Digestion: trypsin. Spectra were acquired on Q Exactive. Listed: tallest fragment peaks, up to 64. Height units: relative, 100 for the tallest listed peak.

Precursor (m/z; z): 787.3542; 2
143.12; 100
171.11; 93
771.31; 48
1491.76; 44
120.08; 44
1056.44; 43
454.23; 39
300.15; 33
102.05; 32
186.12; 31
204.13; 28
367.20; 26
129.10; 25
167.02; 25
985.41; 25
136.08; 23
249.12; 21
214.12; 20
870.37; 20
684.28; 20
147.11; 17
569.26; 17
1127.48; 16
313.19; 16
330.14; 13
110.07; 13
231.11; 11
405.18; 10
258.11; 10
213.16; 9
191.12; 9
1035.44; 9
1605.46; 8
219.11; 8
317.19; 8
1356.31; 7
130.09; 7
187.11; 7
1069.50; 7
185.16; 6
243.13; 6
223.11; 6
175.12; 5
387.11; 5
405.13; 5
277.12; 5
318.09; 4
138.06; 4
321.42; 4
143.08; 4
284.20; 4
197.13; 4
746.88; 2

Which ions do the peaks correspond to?
| m/z | ion |
|---|---|
| 147.11 | y1 +K |
| 204.13 | y2 +G |
| 367.20 | y3 +Y |
| 454.23 | y4 +S |
| 569.26 | y5 +D |
| 684.28 | y6 +N[+0.9840] |
| 771.31 | y7 +S |
| 870.37 | y8 +V |
| 985.41 | y9 +D |
| 1056.44 | y10 +A |
| 1127.48 | y11 +A |
| 171.11 | b2 +GL |
| 300.15 | b3 +E |
| 129.10 | y1-18 |
| 130.09 | y1-17 |
| 186.12 | y2-18 |
| 187.11 | y2-17 |
| 143.12 | a2 |
| 143.08 | internal-AA |
| 191.12 | internal-FA-28 |
| 219.11 | internal-FA |
| 243.13 | internal-LE |
| 249.12 | internal-EF-28 |
| 258.11 | internal-AAD |
| 277.12 | internal-EF |
| 318.09 | internal-SN[+0.9840]D |
| 405.13 | internal-SN[+0.9840]DS |
| 405.18 | internal-FAAD |
| 102.05 | imm E |
| 120.08 | imm F |
| 136.08 | imm Y |

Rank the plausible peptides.
* GLEFAADVSN[+0.9840]DSYGK (99%)

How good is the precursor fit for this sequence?
Referenced to the computed m/z of 787.3545, the error is -0.3 ppm.

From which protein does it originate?
DNA-directed RNA polymerase subunit alpha (rpoA, A0AA87THD9, Treponema medium), residues 15 to 29.